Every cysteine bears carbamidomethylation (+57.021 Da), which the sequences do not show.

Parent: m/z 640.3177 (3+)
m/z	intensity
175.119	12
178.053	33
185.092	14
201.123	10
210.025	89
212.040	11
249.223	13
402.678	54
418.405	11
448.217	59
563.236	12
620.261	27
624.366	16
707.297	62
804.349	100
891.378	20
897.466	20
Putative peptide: LSLQTVDGTLSPSGN[Deamidated]SGER, 0.90
Modifications: deamidation on N15; Chemical formula: C78H131N23O33; Explained intensity: 72%; Bonds covered: 8 of 18; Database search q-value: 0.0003; Residues whose order the peaks leave open: L1-S2, L3-L10, S16-E18
Fragment matches: 175.119 (y1), 185.092 (internal SP), 201.123 (b2), 402.678 (y8++), 448.217 (y4), 563.236 (y5), 620.261 (y6), 624.366 (b6-H2O), 707.297 (y7), 804.349 (y8), 891.378 (y9), 897.466 (b9-H2O)

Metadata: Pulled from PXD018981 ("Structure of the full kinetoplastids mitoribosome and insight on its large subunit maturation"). Species listed for the study: Leishmania tarentolae and Trypanosoma cruzi cruzi. Digest: trypsin. The measurements were made on Q Exactive.